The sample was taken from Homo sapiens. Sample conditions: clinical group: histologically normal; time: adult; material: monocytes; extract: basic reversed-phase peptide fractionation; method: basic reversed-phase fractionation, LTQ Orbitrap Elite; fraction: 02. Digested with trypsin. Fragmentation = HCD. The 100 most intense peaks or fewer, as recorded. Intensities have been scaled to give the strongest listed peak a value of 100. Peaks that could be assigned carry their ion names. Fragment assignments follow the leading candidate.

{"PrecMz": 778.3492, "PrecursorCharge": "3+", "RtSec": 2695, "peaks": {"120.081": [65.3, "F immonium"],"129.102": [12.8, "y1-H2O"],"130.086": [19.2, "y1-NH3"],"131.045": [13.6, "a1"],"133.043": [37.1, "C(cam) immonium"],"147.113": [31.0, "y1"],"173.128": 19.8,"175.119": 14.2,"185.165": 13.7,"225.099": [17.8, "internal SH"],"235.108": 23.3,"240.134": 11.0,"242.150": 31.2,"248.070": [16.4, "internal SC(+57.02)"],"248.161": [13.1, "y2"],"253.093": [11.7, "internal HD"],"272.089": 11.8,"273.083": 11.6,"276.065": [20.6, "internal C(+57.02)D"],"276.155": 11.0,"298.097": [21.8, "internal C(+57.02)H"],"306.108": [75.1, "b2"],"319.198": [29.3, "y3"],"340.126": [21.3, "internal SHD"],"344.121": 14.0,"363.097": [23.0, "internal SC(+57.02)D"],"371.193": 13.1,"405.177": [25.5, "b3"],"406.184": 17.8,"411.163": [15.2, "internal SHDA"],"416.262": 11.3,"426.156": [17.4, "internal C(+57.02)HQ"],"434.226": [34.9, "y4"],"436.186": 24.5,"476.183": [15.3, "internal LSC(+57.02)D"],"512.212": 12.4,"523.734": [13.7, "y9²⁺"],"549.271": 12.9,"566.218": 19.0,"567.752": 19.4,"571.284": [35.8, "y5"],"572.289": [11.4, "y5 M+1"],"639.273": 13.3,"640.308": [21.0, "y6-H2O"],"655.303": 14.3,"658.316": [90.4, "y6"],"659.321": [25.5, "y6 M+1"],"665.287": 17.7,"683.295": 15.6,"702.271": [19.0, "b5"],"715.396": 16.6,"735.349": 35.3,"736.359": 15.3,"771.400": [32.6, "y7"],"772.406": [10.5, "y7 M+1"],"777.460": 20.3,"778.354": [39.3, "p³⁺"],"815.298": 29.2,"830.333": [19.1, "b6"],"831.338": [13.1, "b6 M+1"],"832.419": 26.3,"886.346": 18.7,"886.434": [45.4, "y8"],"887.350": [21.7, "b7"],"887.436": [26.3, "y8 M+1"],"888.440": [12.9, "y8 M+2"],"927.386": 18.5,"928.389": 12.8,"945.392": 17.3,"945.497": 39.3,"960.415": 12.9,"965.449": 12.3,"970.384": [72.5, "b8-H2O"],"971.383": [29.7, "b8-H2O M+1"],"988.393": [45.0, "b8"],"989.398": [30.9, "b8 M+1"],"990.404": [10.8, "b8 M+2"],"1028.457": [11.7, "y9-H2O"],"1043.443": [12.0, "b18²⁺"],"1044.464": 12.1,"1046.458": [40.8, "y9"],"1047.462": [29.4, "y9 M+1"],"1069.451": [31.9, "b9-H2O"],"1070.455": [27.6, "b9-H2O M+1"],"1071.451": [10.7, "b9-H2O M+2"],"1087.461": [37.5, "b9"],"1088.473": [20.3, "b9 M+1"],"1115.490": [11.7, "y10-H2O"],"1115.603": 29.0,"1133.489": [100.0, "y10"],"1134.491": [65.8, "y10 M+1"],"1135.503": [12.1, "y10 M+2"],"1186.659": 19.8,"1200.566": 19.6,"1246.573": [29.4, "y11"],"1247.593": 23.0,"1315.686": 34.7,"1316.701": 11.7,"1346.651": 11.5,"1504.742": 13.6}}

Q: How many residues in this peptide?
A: The peptide is 20 residues long.

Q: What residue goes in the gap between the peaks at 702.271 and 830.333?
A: The difference is 128.062, which corresponds to glutamine (Q), residue mass 128.059.

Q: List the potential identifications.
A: (+43.01)-DFVC(+57.02)HQGTVLSC(+57.02)DISHDATK
Probability: 0.99

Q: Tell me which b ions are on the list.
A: b2, b3, b5, b6, b7, b8, b9 and b18.

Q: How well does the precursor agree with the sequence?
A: The m/z calculates to 778.3477, so the error is +1.9 ppm.

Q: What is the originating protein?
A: Apoptotic protease-activating factor 1 (APAF1, O14727), residues 1080 to 1099.